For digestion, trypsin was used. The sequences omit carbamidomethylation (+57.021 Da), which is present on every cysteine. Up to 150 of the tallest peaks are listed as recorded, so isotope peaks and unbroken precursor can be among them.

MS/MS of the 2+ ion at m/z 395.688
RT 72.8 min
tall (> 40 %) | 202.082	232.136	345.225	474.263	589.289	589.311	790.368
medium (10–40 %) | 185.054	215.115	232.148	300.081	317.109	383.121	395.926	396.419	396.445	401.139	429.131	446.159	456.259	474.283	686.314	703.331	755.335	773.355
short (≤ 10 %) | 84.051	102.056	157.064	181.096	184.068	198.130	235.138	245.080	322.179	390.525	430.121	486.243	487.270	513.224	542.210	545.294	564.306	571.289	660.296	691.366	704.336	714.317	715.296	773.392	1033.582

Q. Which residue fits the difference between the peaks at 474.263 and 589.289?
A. With a residue mass of 115.027, aspartate (D) matches the gap of 115.026.

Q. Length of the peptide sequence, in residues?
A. Residue count: 7.

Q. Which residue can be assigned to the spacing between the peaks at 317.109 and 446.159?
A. Gap: 129.050 | Match: glutamate (E) | Residue mass: 129.043

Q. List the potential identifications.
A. {"SNDELGR": "95%"}

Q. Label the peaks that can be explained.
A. immonium E 102.056 | b2-H2O 184.068 | b2-NH3 185.054 | b2 202.082 | y2-NH3 215.115 | y2 232.136 | b3-NH3 300.081 | b3 317.109 | y3 345.225 | b4-NH3 429.131 | b4 446.159 | y4-H2O 456.259 | y4 474.263 | b5-NH3 542.210 | y5-H2O 571.289 | y5 589.289 | y6-NH3 686.314 | y6 703.331 | y6 isotope 704.336 | prec 790.368

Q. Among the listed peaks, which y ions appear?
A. y2, y3, y4, y5 and y6.

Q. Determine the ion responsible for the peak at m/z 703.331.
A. m/z 703.331, ion y6, the last 6 residues (NDELGR), charge 1+.